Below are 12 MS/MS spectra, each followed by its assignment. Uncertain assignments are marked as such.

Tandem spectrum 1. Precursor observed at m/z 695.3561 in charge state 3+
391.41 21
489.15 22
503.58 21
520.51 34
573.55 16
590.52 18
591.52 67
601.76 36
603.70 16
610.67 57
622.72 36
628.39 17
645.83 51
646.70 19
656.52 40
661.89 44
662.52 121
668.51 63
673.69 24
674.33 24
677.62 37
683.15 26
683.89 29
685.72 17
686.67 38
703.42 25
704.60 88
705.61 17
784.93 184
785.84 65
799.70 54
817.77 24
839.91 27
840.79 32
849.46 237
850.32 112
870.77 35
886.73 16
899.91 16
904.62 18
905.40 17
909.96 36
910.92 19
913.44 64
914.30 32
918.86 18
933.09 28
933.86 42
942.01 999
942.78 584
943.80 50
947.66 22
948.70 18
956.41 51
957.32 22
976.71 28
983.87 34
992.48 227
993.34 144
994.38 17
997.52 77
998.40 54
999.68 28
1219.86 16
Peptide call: none found

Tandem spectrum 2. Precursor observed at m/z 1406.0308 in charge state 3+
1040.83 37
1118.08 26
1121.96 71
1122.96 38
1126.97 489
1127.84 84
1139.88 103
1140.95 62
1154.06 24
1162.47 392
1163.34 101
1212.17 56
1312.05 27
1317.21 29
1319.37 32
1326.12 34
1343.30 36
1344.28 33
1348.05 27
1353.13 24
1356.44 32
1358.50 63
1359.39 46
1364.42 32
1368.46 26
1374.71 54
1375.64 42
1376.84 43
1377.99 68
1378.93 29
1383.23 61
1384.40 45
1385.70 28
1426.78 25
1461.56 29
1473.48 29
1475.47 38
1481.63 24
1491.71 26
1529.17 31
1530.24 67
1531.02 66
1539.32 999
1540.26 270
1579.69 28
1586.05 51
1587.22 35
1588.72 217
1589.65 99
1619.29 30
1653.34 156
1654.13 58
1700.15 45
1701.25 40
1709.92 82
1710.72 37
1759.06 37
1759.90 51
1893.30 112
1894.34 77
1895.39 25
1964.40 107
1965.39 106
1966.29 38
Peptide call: SSQPLSVVIEVPTNNDIVAPGAEVVN[Deamidated]GPDDTASSQLEFYR
Reliability: 55%
Alternative assignments: SSQPLSVVIEVPTNNDIVAPGAEVVNGPDDTASSQ[Deamidated]LEFYR (confidence 5%)
Localization is not certain.
Ions assigned for the first candidate: 1539.32 y29++ | 1126.97 y21++ | 1162.47 y22++ | 1588.72 y30++ | 1653.34 y31++ | 1893.30 b18 | 1964.40 b19 | 1965.39 b19 isotope | 1139.88 b11 | 1709.92 y32++ | 1894.34 b18 isotope | 1140.95 b11 isotope | 1040.83 b10

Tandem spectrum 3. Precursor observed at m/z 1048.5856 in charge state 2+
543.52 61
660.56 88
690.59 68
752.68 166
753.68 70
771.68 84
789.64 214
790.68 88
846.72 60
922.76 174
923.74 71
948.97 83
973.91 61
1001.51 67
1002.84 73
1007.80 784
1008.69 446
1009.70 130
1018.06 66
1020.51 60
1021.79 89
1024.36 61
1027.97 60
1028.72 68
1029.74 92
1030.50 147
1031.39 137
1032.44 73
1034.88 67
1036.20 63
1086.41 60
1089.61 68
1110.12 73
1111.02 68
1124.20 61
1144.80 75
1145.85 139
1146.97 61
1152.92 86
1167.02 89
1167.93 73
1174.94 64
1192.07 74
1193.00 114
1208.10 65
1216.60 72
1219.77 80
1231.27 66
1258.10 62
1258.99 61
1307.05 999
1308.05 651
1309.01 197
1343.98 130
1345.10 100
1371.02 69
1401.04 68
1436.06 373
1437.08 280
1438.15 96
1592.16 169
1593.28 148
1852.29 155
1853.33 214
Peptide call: SFAVVGVEPGVMGIGPAVAIPK selected as M+1
Reliability: 60%
Alternative assignments: none in contention
Ions assigned: 1307.05 y14 | 1308.05 y14 isotope | 1436.06 y15 | 1437.08 y15 isotope | 789.64 b8 | 1853.33 b20 isotope | 922.76 y10 | 1592.16 y17 | 752.68 y8 | 1852.29 b20 | 1593.28 y17 isotope | 1145.85 a12 | 1343.98 b14 | 1193.00 y13-NH3 | 1345.10 b14 isotope | 660.56 b7 | 790.68 b8 isotope | 1152.92 y12 | 771.68 b8-H2O | 923.74 y10 isotope | 753.68 y8 isotope | 1401.04 b15 | 543.52 b6-H2O

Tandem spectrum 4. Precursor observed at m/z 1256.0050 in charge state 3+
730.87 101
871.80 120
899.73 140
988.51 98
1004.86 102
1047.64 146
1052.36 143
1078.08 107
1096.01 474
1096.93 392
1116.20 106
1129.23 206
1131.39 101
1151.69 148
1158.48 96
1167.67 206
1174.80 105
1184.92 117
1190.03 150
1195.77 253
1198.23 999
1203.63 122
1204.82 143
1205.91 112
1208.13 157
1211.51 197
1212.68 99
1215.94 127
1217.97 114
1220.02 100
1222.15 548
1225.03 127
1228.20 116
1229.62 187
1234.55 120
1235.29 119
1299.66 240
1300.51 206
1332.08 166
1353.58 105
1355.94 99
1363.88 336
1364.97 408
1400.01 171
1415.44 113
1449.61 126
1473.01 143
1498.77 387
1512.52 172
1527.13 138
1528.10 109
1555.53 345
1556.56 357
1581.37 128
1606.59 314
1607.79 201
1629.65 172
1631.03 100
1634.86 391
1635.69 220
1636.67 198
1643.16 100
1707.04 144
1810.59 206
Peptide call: SSPLLGTGGPTAEAPPAAPKPAPAPAPTPAPAPPVISEER selected as M+1
Reliability: 35%
Alternative assignments: YSKWIVQAASETNGLQQFDSVLTGLLRQVIGTNK selected as M+1 (confidence 10%)
Another sequence also explains some of the peaks.
Ions assigned for the first candidate: 1096.01 y22++ | 1498.77 y31++ | 1555.53 y33++ | 1363.88 y28++ or y13 | 1299.66 y27++ | 1527.13 y32++ | 1131.39 y23++ | 730.87 y14++ or y22+++

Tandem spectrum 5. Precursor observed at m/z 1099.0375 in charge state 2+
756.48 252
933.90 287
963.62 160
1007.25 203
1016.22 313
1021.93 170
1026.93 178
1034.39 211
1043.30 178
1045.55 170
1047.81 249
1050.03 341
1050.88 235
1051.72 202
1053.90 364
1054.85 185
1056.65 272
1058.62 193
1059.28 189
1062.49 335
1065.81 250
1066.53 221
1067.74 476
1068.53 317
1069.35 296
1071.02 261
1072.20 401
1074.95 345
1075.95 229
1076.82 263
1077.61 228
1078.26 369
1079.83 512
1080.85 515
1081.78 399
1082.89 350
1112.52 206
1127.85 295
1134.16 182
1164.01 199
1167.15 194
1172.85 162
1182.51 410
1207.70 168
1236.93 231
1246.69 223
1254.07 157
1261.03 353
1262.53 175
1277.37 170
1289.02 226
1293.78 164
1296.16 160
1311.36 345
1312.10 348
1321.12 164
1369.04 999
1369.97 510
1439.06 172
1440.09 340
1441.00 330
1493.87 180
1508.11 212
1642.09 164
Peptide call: no peptide assigned

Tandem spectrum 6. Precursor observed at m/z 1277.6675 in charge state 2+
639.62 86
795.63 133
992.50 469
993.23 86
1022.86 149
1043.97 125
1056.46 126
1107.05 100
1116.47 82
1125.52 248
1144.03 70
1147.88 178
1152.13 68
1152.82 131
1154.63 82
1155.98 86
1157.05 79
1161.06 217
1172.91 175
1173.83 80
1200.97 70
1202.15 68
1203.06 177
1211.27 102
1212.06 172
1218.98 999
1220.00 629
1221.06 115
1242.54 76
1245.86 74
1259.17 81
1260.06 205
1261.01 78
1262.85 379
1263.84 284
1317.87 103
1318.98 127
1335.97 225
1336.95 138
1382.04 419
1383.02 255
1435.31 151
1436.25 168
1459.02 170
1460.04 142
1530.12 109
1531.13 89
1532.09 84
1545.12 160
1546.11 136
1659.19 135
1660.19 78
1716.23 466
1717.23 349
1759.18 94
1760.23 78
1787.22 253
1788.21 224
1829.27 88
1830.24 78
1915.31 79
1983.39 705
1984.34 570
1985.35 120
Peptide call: LEVTQPVAGNYYPVNLGVYLTDK selected as M+1
Reliability: 98%
Alternative assignments: none in contention
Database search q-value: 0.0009
Ions assigned: 1218.98 y11 | 1983.39 y18 | 1220.00 y11 isotope | 1984.34 y18 isotope | 992.50 y18++ | 1716.23 y15 | 1382.04 y12 | 1717.23 y15 isotope | 1383.02 y12 isotope | 1787.22 y16 | 1335.97 b12 | 1788.21 y16 isotope | 1172.91 b11 | 1212.06 y22-H2O++ | 1545.12 y13 | 1022.86 y9 | 1336.95 b12 isotope | 1546.11 y13 isotope | 1659.19 y14 | 795.63 y7 | 1318.98 b12-NH3 | 1056.46 y19++ | 1317.87 b12-H2O | 1107.05 y20++ | 1759.18 b16 | 639.62 y5 | 1532.09 b14 | 1173.83 b11 isotope | 1915.31 b18 | 1760.23 b16 isotope | 1660.19 y14 isotope | 1200.97 y11-H2O

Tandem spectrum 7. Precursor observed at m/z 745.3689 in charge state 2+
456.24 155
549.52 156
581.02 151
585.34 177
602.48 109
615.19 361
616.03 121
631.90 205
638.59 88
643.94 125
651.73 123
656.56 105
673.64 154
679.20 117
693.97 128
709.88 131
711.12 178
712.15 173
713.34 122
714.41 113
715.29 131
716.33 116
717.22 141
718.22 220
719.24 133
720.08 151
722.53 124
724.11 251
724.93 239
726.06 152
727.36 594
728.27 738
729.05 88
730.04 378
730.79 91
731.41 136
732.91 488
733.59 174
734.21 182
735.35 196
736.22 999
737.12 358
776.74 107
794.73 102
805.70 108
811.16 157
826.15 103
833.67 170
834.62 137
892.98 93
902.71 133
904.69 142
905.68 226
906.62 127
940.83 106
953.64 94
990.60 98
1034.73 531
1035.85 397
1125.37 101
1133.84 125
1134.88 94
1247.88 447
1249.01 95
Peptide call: NQNVEENLALW[Dioxidation]K
Reliability: 90%
Alternative assignments: none in contention
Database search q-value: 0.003
Ions assigned: 736.22 precursor-H2O++ | 1034.73 y8 | 1247.88 y10 | 1035.85 y8 isotope | 905.68 y7 | 585.34 b5 | 549.52 y4 | 906.62 y7 isotope | 1133.84 y9 | 776.74 y6 | 1249.01 y10 isotope | 1134.88 y9 isotope

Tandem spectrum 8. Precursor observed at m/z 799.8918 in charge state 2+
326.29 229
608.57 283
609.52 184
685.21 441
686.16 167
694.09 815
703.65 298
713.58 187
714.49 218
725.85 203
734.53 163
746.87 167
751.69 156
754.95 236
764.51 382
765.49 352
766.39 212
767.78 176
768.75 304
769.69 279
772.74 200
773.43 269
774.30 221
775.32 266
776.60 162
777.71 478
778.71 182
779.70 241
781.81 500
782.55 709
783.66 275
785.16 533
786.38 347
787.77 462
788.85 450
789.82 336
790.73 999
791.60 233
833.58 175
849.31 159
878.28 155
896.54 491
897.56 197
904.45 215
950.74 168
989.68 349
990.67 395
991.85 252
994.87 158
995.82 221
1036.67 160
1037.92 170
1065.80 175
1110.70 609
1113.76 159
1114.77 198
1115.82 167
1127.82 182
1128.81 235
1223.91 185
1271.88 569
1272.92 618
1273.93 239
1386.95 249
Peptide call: IVYLDVNDSGTGW[Dioxidation]K
Reliability: 35%
Alternative assignments: none in contention
Ions assigned: 790.73 precursor-H2O++ | 694.09 y12++ | 782.55 y7 | 1110.70 y10 | 896.54 y8 | 703.65 b6 | 783.66 y7 isotope | 1386.95 y12 | 995.82 y9 | 897.56 y8 isotope | 1223.91 y11

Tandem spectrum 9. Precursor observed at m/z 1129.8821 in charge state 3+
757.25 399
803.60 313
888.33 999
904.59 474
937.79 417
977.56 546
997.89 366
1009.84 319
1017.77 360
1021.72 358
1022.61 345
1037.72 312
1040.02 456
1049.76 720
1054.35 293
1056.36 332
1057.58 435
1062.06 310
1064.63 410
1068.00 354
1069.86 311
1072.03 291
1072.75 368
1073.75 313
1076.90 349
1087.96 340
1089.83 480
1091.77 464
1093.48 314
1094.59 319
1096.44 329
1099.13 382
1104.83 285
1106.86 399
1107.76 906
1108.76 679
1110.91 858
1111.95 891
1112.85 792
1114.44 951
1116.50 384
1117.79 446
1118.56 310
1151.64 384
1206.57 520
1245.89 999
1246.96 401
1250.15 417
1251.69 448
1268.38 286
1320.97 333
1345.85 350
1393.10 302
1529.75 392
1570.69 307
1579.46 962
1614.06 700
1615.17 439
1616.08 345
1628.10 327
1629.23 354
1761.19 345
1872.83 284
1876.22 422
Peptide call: SYGLVVQMVYDDGSVFDPAVLDLTEDDLVGR
Reliability: 90%
Alternative assignments: none in contention
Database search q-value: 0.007
Ions assigned: 888.33 y16++ | 1245.89 y11 | 1614.06 b15 | 904.59 y8 | 1615.17 b15 isotope | 937.79 y17++ | 1246.96 y11 isotope | 1017.77 y9 | 1629.23 y15 isotope | 1628.10 y15 | 1009.84 y19++ | 803.60 y7 | 1072.03 b20++

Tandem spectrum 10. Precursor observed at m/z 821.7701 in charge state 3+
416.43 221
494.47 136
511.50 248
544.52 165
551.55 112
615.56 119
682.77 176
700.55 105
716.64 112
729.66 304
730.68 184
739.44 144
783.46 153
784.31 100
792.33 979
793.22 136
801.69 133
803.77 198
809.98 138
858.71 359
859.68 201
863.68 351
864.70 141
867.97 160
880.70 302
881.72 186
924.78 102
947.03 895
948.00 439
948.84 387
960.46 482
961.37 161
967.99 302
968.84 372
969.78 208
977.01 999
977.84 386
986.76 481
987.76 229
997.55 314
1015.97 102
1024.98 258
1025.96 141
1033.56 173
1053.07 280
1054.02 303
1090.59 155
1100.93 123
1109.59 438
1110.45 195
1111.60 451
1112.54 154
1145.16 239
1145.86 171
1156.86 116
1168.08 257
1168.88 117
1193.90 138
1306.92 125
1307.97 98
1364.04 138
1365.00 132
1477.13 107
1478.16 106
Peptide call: AVLNIGPSQ[Deamidated]PSELGIQENAQGLAR
Reliability: 60%
Alternative assignments: AVLN[Deamidated]IGPSQPSELGIQENAQGLAR (confidence 5%)
Localization is not certain.
Ions assigned for the first candidate: 977.01 y19++ | 792.33 y15++ | 960.46 b19++ | 986.76 y9 | 1109.59 b22++ | 858.71 y8 | 863.68 b9-H2O | 729.66 y7 | 1024.98 b20++ or y20-H2O++ | 511.50 b5 | 987.76 y9 isotope | 416.43 y4 | 859.68 y8 isotope | 803.77 b16++ | 730.68 y7 isotope | 544.52 y5 | 1100.93 b22-H2O++ | 615.56 y6 | 1156.86 y11 | 551.55 b6-NH3 | 1015.97 b20-H2O++

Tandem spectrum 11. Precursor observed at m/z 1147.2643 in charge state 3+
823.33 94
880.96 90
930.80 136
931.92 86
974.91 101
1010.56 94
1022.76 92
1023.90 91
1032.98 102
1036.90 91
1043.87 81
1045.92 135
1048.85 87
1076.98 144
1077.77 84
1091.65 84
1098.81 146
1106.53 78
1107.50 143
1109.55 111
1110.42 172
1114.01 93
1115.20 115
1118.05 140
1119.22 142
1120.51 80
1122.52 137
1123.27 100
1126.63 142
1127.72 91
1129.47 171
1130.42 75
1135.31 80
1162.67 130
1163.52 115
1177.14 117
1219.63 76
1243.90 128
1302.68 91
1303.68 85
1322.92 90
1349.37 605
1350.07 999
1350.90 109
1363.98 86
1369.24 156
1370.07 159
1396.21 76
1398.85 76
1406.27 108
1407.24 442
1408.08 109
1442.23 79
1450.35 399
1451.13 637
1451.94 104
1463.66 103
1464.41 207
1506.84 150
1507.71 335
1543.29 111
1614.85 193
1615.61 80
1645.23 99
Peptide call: LVGSALSDPYLSFAAGMN[Deamidated]GLAGPLHGLANQEVLR
Reliability: 30%
Alternative assignments: LVGSALSDPYLSFAAGMNGLAGPLHGLAN[Deamidated]QEVLR (confidence 20%); LVGSALSDPYLSFAAGMNGLAGPLHGLANQ[Deamidated]EVLR (confidence 5%)
Localization is not certain.
Ions assigned for the first candidate: 1349.37 y26++ | 1450.35 y28++ | 1506.84 y29++ | 1119.22 y22++ | 1045.92 y21++ | 1162.67 y23++ | 880.96 y17++ | 1219.63 y24++ | 1398.85 b29++

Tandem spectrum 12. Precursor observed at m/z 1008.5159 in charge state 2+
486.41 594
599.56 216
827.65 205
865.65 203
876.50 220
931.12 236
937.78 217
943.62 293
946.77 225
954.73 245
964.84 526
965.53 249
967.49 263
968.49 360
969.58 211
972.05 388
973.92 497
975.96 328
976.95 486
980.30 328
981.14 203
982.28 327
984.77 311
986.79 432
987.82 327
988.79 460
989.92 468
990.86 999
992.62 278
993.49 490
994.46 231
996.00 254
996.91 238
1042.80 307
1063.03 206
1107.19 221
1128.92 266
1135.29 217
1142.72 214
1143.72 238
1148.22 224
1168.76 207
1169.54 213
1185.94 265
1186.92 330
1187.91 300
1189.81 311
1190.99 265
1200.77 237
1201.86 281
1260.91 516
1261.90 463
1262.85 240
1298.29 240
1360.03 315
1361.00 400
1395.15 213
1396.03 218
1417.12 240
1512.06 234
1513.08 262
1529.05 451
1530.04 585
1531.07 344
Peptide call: GN[Deamidated]GLDVVVAM[Oxidation]SQIDLPGNAK selected as M+1
Reliability: 20%
Alternative assignments: GNGLDVVVAM[Oxidation]SQIDLPGNAK selected as M+2 (confidence 15%)
A deamidated peptide is hard to tell from a heavier isotope of the unmodified one.
Ions assigned for the first candidate: 486.41 y5 | 1530.04 b15 | 1260.91 y12 | 1261.90 y12 isotope | 1531.07 b15 isotope | 1360.03 y13 | 1189.81 y11 | 1042.80 y10 | 1190.99 y11 isotope | 1513.08 b15-NH3 | 1417.12 b14 | 1512.06 b15-H2O | 937.78 y9-H2O | 599.56 y6 | 827.65 y8

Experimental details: Sample organism: Selaginella moellendorffii. Proteolytic enzyme: trypsin. Mass spectrometer: Orbitrap Fusion Lumos. Fragment m/z values are accurate only to about 0.5.